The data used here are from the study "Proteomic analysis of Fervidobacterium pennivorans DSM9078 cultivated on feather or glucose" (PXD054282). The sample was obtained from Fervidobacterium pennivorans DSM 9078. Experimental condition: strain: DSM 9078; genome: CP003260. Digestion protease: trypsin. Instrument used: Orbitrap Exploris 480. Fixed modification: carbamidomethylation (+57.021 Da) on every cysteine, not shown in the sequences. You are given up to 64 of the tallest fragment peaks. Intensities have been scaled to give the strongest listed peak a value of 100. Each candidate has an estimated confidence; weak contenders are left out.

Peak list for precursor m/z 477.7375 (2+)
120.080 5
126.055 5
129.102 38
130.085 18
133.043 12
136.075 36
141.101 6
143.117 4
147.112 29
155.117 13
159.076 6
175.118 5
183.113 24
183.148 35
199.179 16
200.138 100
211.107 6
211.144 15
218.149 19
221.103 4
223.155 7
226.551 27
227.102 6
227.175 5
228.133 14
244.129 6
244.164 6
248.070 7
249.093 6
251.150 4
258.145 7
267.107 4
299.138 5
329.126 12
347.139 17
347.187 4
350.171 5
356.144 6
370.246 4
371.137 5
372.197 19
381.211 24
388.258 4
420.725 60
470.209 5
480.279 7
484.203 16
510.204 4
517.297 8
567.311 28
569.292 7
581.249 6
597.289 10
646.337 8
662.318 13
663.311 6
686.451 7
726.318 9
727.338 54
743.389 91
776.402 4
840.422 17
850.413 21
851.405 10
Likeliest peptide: NLCSVYAK
P(correct): 99%
Modified residues: only the fixed ones
Backbone bonds with an ion: 7 of 7
Organism: Fervidobacterium pennivorans
Order not shown by the fragments: none
Fragment ions: 147.112 [y1+]; 218.149 [y2+]; 381.211 [y3+]; 480.279 [y4+]; 567.311 [y5+]; 727.338 [y6+]; 840.422 [y7+]; 228.133 [b2+]; 129.102 [y1-H2O+]; 130.085 [y1-NH3+]; 211.107 [b2-NH3+]; 371.137 [b3-NH3+]; 200.138 [a2+]; 248.070 [int(CS)]; 329.126 [int(CSV-H2O)]; 347.139 [int(CSV)]; 350.171 [int(SVY)]; 133.043 [immonium C(cam)]; 136.075 [immonium Y]